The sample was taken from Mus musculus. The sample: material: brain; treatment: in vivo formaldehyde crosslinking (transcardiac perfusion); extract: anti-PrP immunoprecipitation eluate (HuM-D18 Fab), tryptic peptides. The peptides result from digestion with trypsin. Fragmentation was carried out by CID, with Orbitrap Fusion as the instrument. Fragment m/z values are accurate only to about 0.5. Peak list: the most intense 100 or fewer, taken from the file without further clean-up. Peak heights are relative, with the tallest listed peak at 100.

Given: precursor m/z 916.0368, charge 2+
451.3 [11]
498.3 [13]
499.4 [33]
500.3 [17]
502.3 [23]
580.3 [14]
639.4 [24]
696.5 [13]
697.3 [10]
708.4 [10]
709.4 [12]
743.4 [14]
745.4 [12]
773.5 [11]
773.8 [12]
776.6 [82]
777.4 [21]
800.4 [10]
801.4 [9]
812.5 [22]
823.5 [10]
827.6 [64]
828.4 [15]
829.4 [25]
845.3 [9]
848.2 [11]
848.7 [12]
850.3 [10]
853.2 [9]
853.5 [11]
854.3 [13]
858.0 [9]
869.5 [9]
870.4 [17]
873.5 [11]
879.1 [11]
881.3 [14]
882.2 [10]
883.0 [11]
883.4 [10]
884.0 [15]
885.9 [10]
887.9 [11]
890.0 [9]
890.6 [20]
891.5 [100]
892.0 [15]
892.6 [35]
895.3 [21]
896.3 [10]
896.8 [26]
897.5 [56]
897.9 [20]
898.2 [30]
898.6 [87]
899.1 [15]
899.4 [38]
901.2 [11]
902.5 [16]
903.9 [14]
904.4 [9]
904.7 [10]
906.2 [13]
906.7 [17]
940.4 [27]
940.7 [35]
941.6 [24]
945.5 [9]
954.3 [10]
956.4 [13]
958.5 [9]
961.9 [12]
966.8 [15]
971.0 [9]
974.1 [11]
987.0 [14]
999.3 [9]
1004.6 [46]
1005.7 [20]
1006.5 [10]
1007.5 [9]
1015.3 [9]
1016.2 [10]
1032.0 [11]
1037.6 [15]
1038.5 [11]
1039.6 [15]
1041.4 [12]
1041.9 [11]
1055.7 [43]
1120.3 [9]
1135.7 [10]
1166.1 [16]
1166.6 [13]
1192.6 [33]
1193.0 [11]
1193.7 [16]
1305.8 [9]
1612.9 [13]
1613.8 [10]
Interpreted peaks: y1 +K(itraq8) (451.3), y2 +E (580.3), y4 +PV (776.6), y5 +D (891.5), y6 +L (1004.6), y7 +M (1135.7), y8 +G (1192.6), y9 +L (1305.8), b6 (639.4), b7 +G (696.5), b8 +M (827.6), b9 +L (940.7), b10 +D (1055.7), y5-18 (873.5), b10-18 (1037.6), y4+i (777.4), b8+i (828.4), b9+i (941.6), y6+i (1005.7), b10-18+i (1038.5)
Shortlist:
  DLAILLGMLDPVEK(itraq8) (confident, 99%)
Formula: C76[13C]7H143N18[15N]O24S
Monoisotopic mass: 1830.0479 Da
Mass error: +6.1 ppm
Taxon: Mus musculus
Order not fixed by the main ion series: D1-L5, P11-V12